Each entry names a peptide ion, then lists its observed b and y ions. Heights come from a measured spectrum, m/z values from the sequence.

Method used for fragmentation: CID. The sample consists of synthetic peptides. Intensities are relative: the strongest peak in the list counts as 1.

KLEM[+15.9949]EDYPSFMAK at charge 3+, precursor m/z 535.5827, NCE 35
(175.0988, 0.02) [y3++]
(186.1181, 0.01) [b3++]
(218.1499, 0.02) [y2]
(242.1863, 0.03) [b2]
(292.1490, 0.02) [y5++]
(324.1571, 0.03) [b5++]
(340.6754, 0.81) [y6++]
(349.1904, 0.09) [y3]
(371.2289, 0.07) [b3]
(381.6706, 0.17) [b6++]
(422.2071, 0.16) [y7++]
(463.2022, 0.64) [b7++]
(479.7206, 0.06) [y8++]
(496.2588, 0.08) [y4]
(511.7286, 0.09) [b8++]
(518.2643, 0.32) [b4]
(544.2419, 0.02) [y9++]
(555.2446, 0.04) [b9++]
(583.2908, 0.17) [y5]
(617.7596, 0.03) [y10++]
(628.7788, 0.02) [b10++]
(647.3069, 0.04) [b5]
(680.3436, 1.00) [y6]
(682.2809, 0.10) [y11++]
(694.2991, 0.08) [b11++]
(729.8176, 0.06) [b12++]
(738.8229, 0.05) [y12++]
(762.3339, 0.58) [b6]
(843.4069, 0.09) [y7]
(925.3972, 0.43) [b7]
(958.4339, 0.01) [y8]
(1087.4764, 0.01) [y9]
(1109.4819, 0.01) [b9]
(1234.5118, 0.01) [y10]
(1256.5504, 0.01) [b10]

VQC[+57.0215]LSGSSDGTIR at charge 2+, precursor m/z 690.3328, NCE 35
(228.1343, 0.16) [b2]
(288.2030, 0.05) [y2]
(368.1852, 0.07) [y7++]
(388.1649, 0.28) [b3]
(389.2507, 0.09) [y3]
(440.2120, 0.02) [y9++]
(446.2722, 0.16) [y4]
(501.2490, 0.20) [b4]
(561.2991, 0.15) [y5]
(576.7693, 0.39) [y11++]
(588.2810, 0.19) [b5]
(640.7986, 0.14) [y12++]
(645.3025, 0.09) [b6]
(648.3311, 0.26) [y6]
(732.3345, 0.09) [b7]
(735.3632, 0.18) [y7]
(792.3846, 0.68) [y8]
(819.3665, 0.03) [b8]
(879.4166, 0.95) [y9]
(934.3935, 0.11) [b9]
(991.4149, 0.01) [b10]
(992.5007, 0.45) [y10]
(1092.4626, 0.03) [b11]
(1152.5314, 1.00) [y11]
(1205.5466, 0.05) [b12]

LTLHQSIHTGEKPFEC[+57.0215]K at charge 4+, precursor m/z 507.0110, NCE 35
(147.1128, 0.01) [y1]
(154.0754, 0.01) [y2++]
(215.1390, 0.06) [b2]
(233.1446, 0.01) [b4++]
(270.1389, 0.01) [y6+++]
(292.1309, 0.01) [y4++]
(297.1739, 0.01) [b5++]
(307.1435, 0.10) [y2]
(313.1531, 0.01) [y7+++]
(328.2231, 0.01) [b3]
(332.1603, 0.01) [y8+++]
(340.6573, 0.19) [y5++]
(340.6899, 0.19) [b6++]
(344.5259, 0.01) [b9+++]
(363.5331, 0.01) [b10+++]
(365.8428, 0.01) [y9+++]
(397.2320, 0.01) [b7++]
(404.7047, 0.01) [y6++]
(411.5291, 0.17) [y10+++]
(436.1860, 0.02) [y3]
(449.2238, 0.19) [y11+++]
(449.2456, 0.19) [b12+++]
(465.7614, 0.10) [b8++]
(469.2260, 0.01) [y7++]
(481.5965, 0.50) [b13+++]
(516.2853, 0.02) [b9++]
(520.9207, 0.07) [y13+++]
(530.6193, 0.01) [b14+++]
(544.7960, 0.01) [b10++]
(548.2606, 0.17) [y9++]
(566.6070, 0.41) [y14+++]
(583.2545, 0.05) [y4]
(593.3406, 0.05) [b5]
(604.3017, 1.00) [y15+++]
(609.3173, 0.08) [b11++]
(616.7900, 0.15) [y10++]
(626.9771, 0.13) [b16+++]
(637.9843, 0.38) [y16+++]
(673.3321, 0.13) [y11++]
(673.3647, 0.13) [b12++]
(680.3073, 0.13) [y5]
(680.3726, 0.13) [b6]
(716.8481, 0.05) [y12++]
(721.8912, 0.01) [b13++]
(780.8774, 0.14) [y13++]
(793.4567, 0.04) [b7]
(795.4254, 0.01) [b14++]
(808.4022, 0.02) [y6]
(849.4069, 0.02) [y14++]
(859.9467, 0.01) [b15++]
(905.9489, 0.01) [y15++]
(930.5156, 0.01) [b8]
(937.4448, 0.01) [y7]
(956.4727, 0.01) [y16++]
(994.4662, 0.01) [y8]
(1031.5632, 0.01) [b9]
(1088.5847, 0.01) [b10]
(1095.5139, 0.01) [y9]
(1217.6273, 0.01) [b11]
(1232.5729, 0.01) [y10]

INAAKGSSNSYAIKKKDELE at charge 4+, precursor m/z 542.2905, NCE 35
(228.1343, 0.28) [b2]
(254.4728, 0.01) [y6+++]
(261.1445, 0.01) [y2]
(278.1661, 0.01) [b6++]
(297.1712, 0.01) [y7+++]
(299.1714, 0.07) [b3]
(317.1581, 0.01) [y5++]
(321.6821, 0.01) [b7++]
(334.8658, 0.01) [y8+++]
(358.5449, 0.01) [y9+++]
(365.1981, 0.01) [b8++]
(370.2085, 0.02) [b4]
(381.2056, 0.03) [y6++]
(390.1871, 0.02) [y3]
(422.2196, 0.01) [b9++]
(445.2531, 0.04) [y7++]
(465.7356, 0.01) [b10++]
(469.2527, 0.02) [b14+++]
(479.9243, 0.04) [y12+++]
(498.3035, 0.02) [b5]
(505.2140, 0.05) [y4]
(508.9350, 0.03) [y13+++]
(511.9510, 0.01) [b15+++]
(537.9457, 0.01) [y14+++]
(547.2673, 0.01) [b11++]
(554.6493, 0.02) [b16+++]
(555.3250, 0.01) [b6]
(556.9528, 0.01) [y15+++]
(582.7858, 0.01) [b12++]
(599.6511, 0.28) [y16+++]
(618.8453, 0.11) [y10++]
(623.3302, 0.49) [y17+++]
(633.3090, 0.03) [y5]
(636.0058, 0.12) [b18+++]
(639.3279, 0.19) [b13++]
(662.3614, 0.17) [y11++]
(673.7005, 1.00) [b19+++]
(703.3754, 0.02) [b14++]
(719.3828, 0.10) [y12++]
(729.3890, 0.01) [b8]
(761.4039, 0.06) [y6]
(762.8989, 0.07) [y13++]
(767.4229, 0.01) [b15++]
(806.4149, 0.06) [y14++]
(831.4703, 0.01) [b16++]
(834.9256, 0.46) [y15++]
(843.4319, 0.01) [b9]
(889.4989, 0.03) [y7]
(898.9731, 0.05) [y16++]
(930.4639, 0.01) [b10]
(934.4916, 0.02) [y17++]
(953.5051, 0.01) [b18++]
(970.0102, 0.01) [y18++]
(1002.5830, 0.01) [y8]
(1073.6201, 0.01) [y9]
(1164.5643, 0.01) [b12]
(1236.6835, 0.01) [y10]
(1277.6484, 0.01) [b13]
(1437.7584, 0.01) [y12]

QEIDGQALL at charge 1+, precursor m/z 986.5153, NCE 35
(371.1925, 0.07) [b3]
(444.2816, 0.01) [y4]
(486.2195, 0.32) [b4]
(501.3031, 0.04) [y5]
(543.2409, 0.07) [b5]
(616.3301, 0.07) [y6]
(671.2995, 0.19) [b6]
(729.4141, 0.19) [y7]
(742.3366, 0.45) [b7]
(855.4207, 1.00) [b8]
(858.4567, 0.01) [y8]

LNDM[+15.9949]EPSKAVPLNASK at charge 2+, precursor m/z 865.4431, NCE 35
(305.1819, 0.03) [y3]
(343.1612, 0.02) [b3]
(400.2372, 0.01) [y8++]
(419.2249, 0.06) [y4]
(464.2847, 0.01) [y9++]
(466.2131, 0.01) [b8++]
(490.1966, 0.02) [b4]
(532.3090, 0.03) [y5]
(551.2659, 0.01) [b10++]
(556.3271, 0.04) [y11++]
(599.7922, 0.01) [b11++]
(619.2392, 0.08) [b5]
(620.8484, 0.02) [y12++]
(629.3617, 1.00) [y6]
(656.3343, 0.01) [b12++]
(694.3661, 0.33) [y13++]
(713.3558, 0.02) [b13++]
(716.2920, 0.01) [b6]
(728.4301, 0.12) [y7]
(748.8743, 0.05) [b14++]
(751.8796, 0.19) [y14++]
(792.3903, 0.03) [b15++]
(799.4672, 0.15) [y8]
(803.3240, 0.02) [b7]
(808.9011, 0.07) [y15++]
(927.5622, 0.03) [y9]
(931.4189, 0.03) [b8]
(1002.4561, 0.07) [b9]
(1014.5942, 0.03) [y10]
(1101.5245, 0.84) [b10]
(1111.6470, 0.52) [y11]
(1198.5773, 0.02) [b11]
(1240.6896, 0.04) [y12]
(1311.6613, 0.06) [b12]
(1387.7250, 0.01) [y13]
(1425.7042, 0.04) [b13]
(1496.7413, 0.05) [b14]
(1502.7520, 0.01) [y14]
(1583.7734, 0.02) [b15]

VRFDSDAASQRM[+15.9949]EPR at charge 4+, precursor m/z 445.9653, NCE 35
(136.5895, 0.01) [y2++]
(175.1190, 0.01) [y1]
(201.1108, 0.01) [y3++]
(202.1263, 0.01) [b3++]
(235.4551, 0.01) [y5+++]
(256.1768, 0.03) [b2]
(259.6397, 0.02) [b4++]
(272.1717, 0.05) [y2]
(274.6285, 0.01) [y4++]
(278.1413, 0.01) [y6+++]
(307.1520, 0.01) [y7+++]
(352.6790, 0.03) [y5++]
(360.6692, 0.01) [b6++]
(403.2452, 0.01) [b3]
(411.8705, 0.01) [b11+++]
(416.7083, 0.12) [y6++]
(431.7063, 0.06) [b8++]
(460.8824, 1.00) [b12+++]
(475.2223, 0.02) [b9++]
(503.8965, 0.02) [b13+++]
(509.2282, 0.02) [y13+++]
(518.2722, 0.06) [b4]
(531.2615, 0.43) [y9++]
(536.2474, 0.01) [b14+++]
(539.2516, 0.01) [b10++]
(548.2497, 0.01) [y4]
(561.2619, 0.01) [y14+++]
(588.7750, 0.07) [y10++]
(605.3042, 0.05) [b5]
(617.3022, 0.01) [b11++]
(632.2910, 0.02) [y11++]
(689.8044, 0.01) [y12++]
(704.3508, 0.01) [y5]
(720.3311, 0.10) [b6]
(755.3412, 0.01) [b13++]
(763.3386, 0.01) [y13++]
(791.3682, 0.04) [b7]
(832.4094, 0.01) [y6]
(862.4053, 0.01) [b8]
(949.4374, 0.01) [b9]

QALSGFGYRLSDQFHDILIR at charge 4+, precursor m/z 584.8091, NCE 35
(175.1190, 0.05) [y1]
(200.1030, 0.06) [b2]
(201.1472, 0.07) [y3++]
(256.1572, 0.01) [y6+++]
(288.2030, 0.07) [y2]
(305.1800, 0.01) [y7+++]
(313.1870, 0.06) [b3]
(315.2027, 0.01) [y5++]
(383.7321, 0.84) [y6++]
(386.2085, 0.03) [y9+++]
(400.2191, 0.05) [b4]
(401.2871, 0.24) [y3]
(415.2192, 0.03) [y10+++]
(452.9138, 0.06) [y11+++]
(457.2405, 0.26) [b5]
(457.2664, 0.26) [y7++]
(490.7511, 0.05) [b9++]
(504.9476, 0.17) [y12+++]
(514.3712, 0.67) [y4]
(521.2957, 0.98) [y8++]
(547.2931, 0.06) [b10++]
(559.3020, 0.33) [y13+++]
(569.9461, 0.26) [b15+++]
(578.3091, 1.00) [y14+++]
(578.8091, 1.00) [y9++]
(590.8091, 0.03) [b11++]
(604.3090, 0.04) [b6]
(608.2885, 0.04) [b16+++]
(622.3251, 0.21) [y10++]
(627.3320, 0.66) [y15+++]
(629.3981, 0.98) [y5]
(648.3226, 0.20) [b12++]
(661.3304, 0.04) [b7]
(675.3498, 0.03) [y17+++]
(678.8671, 0.12) [y11++]
(683.6778, 0.12) [b18+++]
(712.3519, 0.10) [b13++]
(721.3725, 0.15) [b19+++]
(736.7235, 0.11) [y19+++]
(756.9177, 0.10) [y12++]
(766.4570, 0.36) [y6]
(785.8860, 0.16) [b14++]
(824.3937, 0.04) [b8]
(838.4493, 0.02) [y13++]
(854.4155, 0.02) [b15++]
(866.9601, 0.04) [y14++]
(911.9290, 0.02) [b16++]
(913.5254, 0.03) [y7]
(968.4710, 0.07) [b17++]
(969.0051, 0.07) [y16++]
(980.4948, 0.02) [b9]
(1012.5211, 0.04) [y17++]
(1041.5840, 0.02) [y8]
(1081.5551, 0.01) [b19++]
(1093.5789, 0.01) [b10]
(1104.5817, 0.01) [y19++]
(1156.6110, 0.01) [y9]
(1180.6110, 0.01) [b11]

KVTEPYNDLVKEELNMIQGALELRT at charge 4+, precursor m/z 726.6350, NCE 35
(228.1707, 0.01) [b2]
(276.1666, 0.04) [y2]
(278.1605, 0.01) [b5++]
(316.1923, 0.01) [y5++]
(329.2183, 0.01) [b3]
(351.7109, 0.01) [y6++]
(380.2216, 0.03) [y7++]
(389.2507, 0.09) [y3]
(429.9030, 0.02) [b11+++]
(444.2509, 0.08) [y8++]
(458.2609, 0.04) [b4]
(472.9171, 0.01) [b12+++]
(474.2271, 0.02) [b8++]
(515.9313, 0.01) [b13+++]
(518.2933, 0.20) [y4]
(530.7691, 0.03) [b9++]
(553.6260, 0.03) [b14+++]
(555.3137, 0.02) [b5]
(566.3132, 0.03) [y10++]
(580.3033, 0.05) [b10++]
(582.3136, 0.02) [y15+++]
(591.6404, 0.13) [b15+++]
(615.3364, 0.05) [y16+++]
(623.3347, 0.03) [y11++]
(631.3774, 0.24) [y5]
(635.3205, 0.27) [b16+++]
(644.3508, 0.02) [b11++]
(653.0311, 0.11) [y17+++]
(673.0152, 0.60) [b17+++]
(679.8766, 0.03) [y12++]
(691.3734, 0.18) [y18+++]
(702.4145, 0.16) [y6]
(715.7014, 0.56) [b18+++]
(729.3877, 0.01) [y19+++]
(734.7086, 0.32) [b19+++]
(744.3979, 0.02) [y13++]
(758.3876, 0.37) [b20+++]
(759.4359, 0.35) [y7]
(773.3934, 0.05) [b13++]
(783.7421, 0.01) [y20+++]
(816.0931, 0.03) [y21+++]
(829.9354, 0.09) [b14++]
(832.4199, 0.03) [b7]
(839.0965, 0.19) [b22+++]
(859.1072, 0.06) [y22+++]
(886.9569, 0.25) [b15++]
(887.4945, 0.63) [y8]
(892.7898, 0.03) [y23+++]
(922.5009, 0.03) [y16++]
(925.8126, 0.06) [y24+++]
(947.4469, 0.02) [b8]
(952.4771, 1.00) [b16++]
(1000.5786, 0.05) [y9]
(1009.0192, 0.45) [b17++]
(1036.5564, 0.01) [y18++]
(1060.5310, 0.01) [b9]
(1073.0485, 0.09) [b18++]
(1093.5779, 0.01) [y19++]
(1101.5592, 0.07) [b19++]
(1137.0778, 0.18) [b20++]
(1159.5994, 0.03) [b10]
(1193.6198, 0.01) [b21++]
(1223.6360, 0.01) [y21++]
(1245.6620, 0.01) [y11]
(1258.1411, 0.05) [b22++]
(1287.6943, 0.01) [b11]
(1314.6831, 0.01) [b23++]
(1338.6812, 0.01) [y23++]
(1545.7795, 0.01) [b13]

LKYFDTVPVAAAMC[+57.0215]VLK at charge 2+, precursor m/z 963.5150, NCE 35
(359.2653, 0.01) [y3]
(405.2496, 0.02) [b3]
(432.2275, 0.01) [y8++]
(519.2960, 0.02) [y4]
(530.2881, 0.01) [y10++]
(532.2947, 0.01) [b9++]
(552.3181, 0.02) [b4]
(567.8134, 0.01) [b10++]
(603.3319, 0.01) [b11++]
(630.3461, 0.01) [y12++]
(638.8505, 0.01) [b12++]
(650.3364, 0.03) [y5]
(667.3450, 0.09) [b5]
(704.3707, 0.01) [b13++]
(721.3735, 0.05) [y6]
(761.3939, 0.01) [y14++]
(768.3926, 0.03) [b6]
(784.3860, 0.01) [b14++]
(792.4106, 0.05) [y7]
(842.9255, 0.02) [y15++]
(863.4478, 0.05) [y8]
(867.4611, 0.45) [b7]
(890.4622, 0.02) [b16++]
(906.9730, 0.03) [y16++]
(1059.5690, 1.00) [y10]
(1063.5823, 0.03) [b9]
(1134.6194, 0.03) [b10]
(1158.6373, 0.10) [y11]
(1205.6565, 0.02) [b11]
(1259.6851, 0.15) [y12]
(1276.6936, 0.02) [b12]
(1374.7119, 0.07) [y13]
(1407.7341, 0.01) [b13]
(1521.7804, 0.06) [y14]
(1567.7648, 0.01) [b14]
(1666.8331, 0.01) [b15]
(1684.8438, 0.07) [y15]
(1779.9172, 0.01) [b16]
(1812.9387, 0.01) [y16]

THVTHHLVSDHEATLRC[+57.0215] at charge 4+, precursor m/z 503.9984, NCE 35
(179.0485, 0.05) [y1]
(220.1186, 0.01) [b4++]
(238.4541, 0.01) [b6+++]
(239.1139, 0.30) [b2]
(275.1443, 0.04) [y4++]
(276.1488, 0.01) [b7+++]
(288.6481, 0.01) [b5++]
(296.1448, 0.01) [y7+++]
(309.1716, 0.01) [b8+++]
(334.4872, 0.01) [y8+++]
(335.1496, 0.15) [y2]
(338.1823, 0.12) [b3]
(357.1775, 0.37) [b6++]
(363.4978, 0.01) [y9+++]
(375.1842, 0.02) [y6++]
(396.5206, 0.01) [y10+++]
(413.7196, 0.33) [b7++]
(422.2109, 0.40) [b11+++]
(434.2153, 0.03) [y11+++]
(439.2299, 0.06) [b4]
(443.7136, 0.12) [y7++]
(448.2337, 0.17) [y3]
(463.2538, 0.11) [b8++]
(465.2251, 0.03) [b12+++]
(479.9016, 1.00) [y12+++]
(488.9041, 0.65) [b13+++]
(506.7698, 0.01) [b9++]
(522.5867, 0.06) [b14+++]
(525.5880, 0.16) [y13+++]
(544.7431, 0.11) [y9++]
(549.2814, 0.42) [y4]
(559.2705, 0.24) [y14+++]
(560.2814, 0.17) [b15+++]
(564.2833, 0.35) [b10++]
(576.2889, 0.17) [b5]
(594.2773, 0.58) [y10++]
(612.3151, 0.15) [b16+++]
(620.3185, 0.74) [y5]
(632.8127, 0.22) [b11++]
(637.9796, 0.14) [y16+++]
(650.8193, 0.53) [y11++]
(697.3340, 0.02) [b12++]
(713.3478, 0.07) [b6]
(719.3488, 0.16) [y12++]
(749.3610, 0.20) [y6]
(783.3764, 0.01) [b14++]
(787.8782, 0.02) [y13++]
(826.4318, 0.02) [b7]
(838.4021, 0.01) [y14++]
(839.9185, 0.01) [b15++]
(886.4200, 0.01) [y7]
(925.5002, 0.01) [b8]
(1001.4469, 0.01) [y8]
(1088.4789, 0.01) [y9]
(1127.5592, 0.03) [b10]
(1187.5474, 0.01) [y10]

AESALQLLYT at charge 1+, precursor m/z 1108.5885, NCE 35
(359.1561, 0.01) [b4]
(396.2129, 0.01) [y3]
(472.2402, 0.02) [b5]
(509.2970, 0.01) [y4]
(600.2988, 0.05) [b6]
(637.3555, 0.02) [y5]
(713.3828, 0.18) [b7]
(750.4396, 0.02) [y6]
(821.4767, 0.01) [y7]
(826.4669, 0.63) [b8]
(908.5088, 0.01) [y8]
(989.5302, 1.00) [b9]
(1037.5514, 0.01) [y9]

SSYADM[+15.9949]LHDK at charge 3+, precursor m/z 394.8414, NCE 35
(147.1128, 0.12) [y1]
(175.0713, 0.23) [b2]
(200.1030, 0.01) [y3++]
(256.6450, 0.01) [y4++]
(262.1397, 0.03) [y2]
(330.1627, 0.07) [y5++]
(338.1347, 0.05) [b3]
(399.1987, 0.01) [y3]
(409.1718, 0.01) [b4]
(423.1947, 0.50) [y7++]
(461.1922, 0.03) [b8++]
(504.7264, 1.00) [y8++]
(512.2827, 0.01) [y4]
(524.1987, 0.01) [b5]
(548.2424, 0.21) [y9++]
(659.3181, 0.01) [y5]
(671.2341, 0.01) [b6]
(774.3451, 0.01) [y6]
(784.3182, 0.01) [b7]
(845.3822, 0.01) [y7]